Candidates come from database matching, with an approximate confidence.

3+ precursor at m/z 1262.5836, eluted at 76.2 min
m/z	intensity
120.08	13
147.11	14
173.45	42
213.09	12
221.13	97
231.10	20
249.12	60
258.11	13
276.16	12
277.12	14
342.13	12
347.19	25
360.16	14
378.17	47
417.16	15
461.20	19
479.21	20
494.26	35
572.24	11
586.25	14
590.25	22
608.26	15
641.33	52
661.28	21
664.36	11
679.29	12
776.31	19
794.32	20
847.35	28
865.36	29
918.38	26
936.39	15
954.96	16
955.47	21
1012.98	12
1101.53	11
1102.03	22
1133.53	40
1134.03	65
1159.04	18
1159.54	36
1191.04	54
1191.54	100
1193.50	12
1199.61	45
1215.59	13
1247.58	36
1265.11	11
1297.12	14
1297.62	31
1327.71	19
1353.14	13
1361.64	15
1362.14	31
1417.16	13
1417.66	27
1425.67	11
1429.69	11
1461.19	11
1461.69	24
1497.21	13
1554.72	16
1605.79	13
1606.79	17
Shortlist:
- TFETEADAAQEVLN(+0.98)GNADGM(+15.99)VYDKPYNAIFFAEK | highly likely
PTMs: deamidation on N14 and oxidation on M20; Calculated monoisotopic mass: 3784.7091 Da; Precursor mass error: +5.3 ppm; Intensity explained: 92%; Cleavages seen: 22 of 33; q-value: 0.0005; Source protein: Glutamine-binding periplasmic protein (SMUL_0182, A0AA86AJM3); Residues: 170-203; Protein's organism: Sulfurospirillum multivorans
Ions assigned: 120.08 is imm(F), 147.11 is y(1), 213.09 is int(ET-H2O), 221.13 is a(2), 231.10 is int(ET), 249.12 is b(2), 258.11 is int(QE), 276.16 is y(2), 277.12 is int(FE), 347.19 is y(3), 360.16 is b(3)-H2O, 378.17 is b(3), 417.16 is int(TEAD), 461.20 is b(4)-H2O, 479.21 is b(4), 494.26 is y(4), 590.25 is b(5)-H2O, 608.26 is b(5), 641.33 is y(5), 661.28 is b(6)-H2O, 664.36 is y(11) 2+, 679.29 is b(6), 776.31 is b(7)-H2O, 794.32 is b(7), 847.35 is b(8)-H2O, 865.36 is b(8), 918.38 is b(9)-H2O, 936.39 is b(9), 954.96 is y(16) 2+, 955.47 is y(16) 2+ 13C, 1101.53 is y(20)-CH4SO 2+, 1102.03 is y(20)-CH4SO 2+ 13C, 1133.53 is y(20) 2+, 1134.03 is y(20) 2+ 13C, 1159.04 is y(21)-CH4SO 2+, 1159.54 is y(21)-CH4SO 2+ 13C, 1191.04 is y(21) 2+, 1191.54 is y(21) 2+ 13C, 1193.50 is b(11), 1199.61 is y(10), 1215.59 is y(22)-CH4SO 2+, 1247.58 is y(22) 2+, 1265.11 is y(23)-CH4SO 2+, 1297.12 is y(23) 2+, 1297.62 is y(23) 2+ 13C, 1327.71 is y(11), 1353.14 is y(24)-NH3 2+, 1361.64 is y(24) 2+, 1362.14 is y(24) 2+ 13C, 1417.16 is y(25)-NH3 2+, 1417.66 is y(25)-NH3 2+ 13C, 1425.67 is y(25) 2+, 1461.19 is y(26) 2+, 1461.69 is y(26) 2+ 13C, 1605.79 is y(13), 1606.79 is y(13) 13C

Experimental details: The study covers Sulfurospirillum multivorans and Sulfurospirillum cavolei NBRC 109482. Experimental condition: material: cells; extract: crude extract, short SDS gel cleanup. Cleaved with trypsin. Tandem mass spectra were obtained on Orbitrap Fusion by means of HCD fragmentation.